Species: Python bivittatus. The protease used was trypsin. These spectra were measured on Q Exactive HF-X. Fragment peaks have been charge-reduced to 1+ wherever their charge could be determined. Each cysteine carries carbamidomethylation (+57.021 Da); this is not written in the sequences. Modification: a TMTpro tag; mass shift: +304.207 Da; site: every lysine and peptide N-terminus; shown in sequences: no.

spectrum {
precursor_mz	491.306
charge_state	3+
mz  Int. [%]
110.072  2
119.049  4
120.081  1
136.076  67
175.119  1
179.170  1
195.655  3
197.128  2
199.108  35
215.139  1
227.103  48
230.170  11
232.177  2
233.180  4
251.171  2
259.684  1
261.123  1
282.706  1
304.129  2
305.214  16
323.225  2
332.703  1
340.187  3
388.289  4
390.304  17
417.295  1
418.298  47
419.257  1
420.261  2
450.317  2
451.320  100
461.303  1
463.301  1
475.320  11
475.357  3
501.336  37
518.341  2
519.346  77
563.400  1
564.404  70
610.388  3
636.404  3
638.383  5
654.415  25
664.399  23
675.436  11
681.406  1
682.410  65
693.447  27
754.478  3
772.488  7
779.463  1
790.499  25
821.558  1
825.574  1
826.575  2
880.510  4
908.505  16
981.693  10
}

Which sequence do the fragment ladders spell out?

A neutral mass of 1470.896 Da follows from the precursor at m/z 491.306 with charge 3+.

y-ion ladder, read starting at the C-terminus, from H2O plus a proton (19.018):
y1 451.320: +432.302 = K(+304.21)
y2 564.404: +113.084 = L/I
y3 693.447: +129.043 = E
y4 790.499: +97.052 = P
Final y -> MH+: 681.40 = a gap of unknown composition

We read the b series from the N-terminus, starting from a proton (1.007):
b1 418.298: +417.291 = L/I with the terminal +304.21
b2 519.346: +101.048 = T
b3 682.410: +163.064 = Y
b4 779.463: +97.053 = P
b5 908.505: +129.042 = E
Step from the last b ion to MH+ less water: 545.39 = perhaps K(+304.21) + L/I (order unknown)

matched_peptide = ITYPEIK; calculated_mass = 1470.894 Da. The mass differences alone cannot distinguish L from I.

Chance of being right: 0.99
Peak annotations: 136.076 = Imm-Y, 199.108 = int. PE-CO, 227.103 = int. PE, 261.123 = int. YP, 282.706 = y2^2, 305.214 = whole tag, 340.187 = int. PEI, 390.304 = a1, 418.298 = b1, 451.320 = y1, 501.336 = b2-H2O, 519.346 = b2, 564.404 = y2, 654.415 = a3, 664.399 = b3-H2O, 675.436 = y3-H2O, 682.410 = b3, 693.447 = y3, 772.488 = y4-H2O, 779.463 = b4, 790.499 = y4, 880.510 = a5, 908.505 = b5